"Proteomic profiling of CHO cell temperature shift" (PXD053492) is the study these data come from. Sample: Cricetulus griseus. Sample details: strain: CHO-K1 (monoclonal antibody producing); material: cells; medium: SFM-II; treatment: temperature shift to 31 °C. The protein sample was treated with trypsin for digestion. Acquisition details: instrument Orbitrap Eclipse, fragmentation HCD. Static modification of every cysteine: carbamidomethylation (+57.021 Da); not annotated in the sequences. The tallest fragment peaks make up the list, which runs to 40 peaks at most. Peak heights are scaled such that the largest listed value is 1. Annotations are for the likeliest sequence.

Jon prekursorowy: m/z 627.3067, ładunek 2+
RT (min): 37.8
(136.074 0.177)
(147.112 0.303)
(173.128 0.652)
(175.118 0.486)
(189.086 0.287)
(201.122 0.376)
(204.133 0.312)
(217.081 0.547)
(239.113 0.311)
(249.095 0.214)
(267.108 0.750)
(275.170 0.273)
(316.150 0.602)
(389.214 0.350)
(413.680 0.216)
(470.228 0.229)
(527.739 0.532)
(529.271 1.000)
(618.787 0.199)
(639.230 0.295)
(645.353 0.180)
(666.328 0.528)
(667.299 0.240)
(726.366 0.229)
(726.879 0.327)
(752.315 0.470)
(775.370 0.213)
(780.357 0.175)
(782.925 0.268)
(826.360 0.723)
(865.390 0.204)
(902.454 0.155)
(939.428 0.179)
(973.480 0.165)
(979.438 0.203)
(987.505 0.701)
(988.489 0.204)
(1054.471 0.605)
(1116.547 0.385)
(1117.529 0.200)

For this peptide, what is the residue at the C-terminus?
Lysine, i.e. K.

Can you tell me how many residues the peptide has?
12 residues in total.

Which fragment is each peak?
y1 147.112, y2 204.133, y3 275.170, y4 389.214, y10 987.505, y11 1116.547, b2 267.108, b6 639.230, b7 752.315, b8 865.390, b9 979.438, b2-H2O 249.095, a2 239.113, precursor-NH3 2+ 618.787

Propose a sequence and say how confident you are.
1. HEADADLINAGK, near certain, 99%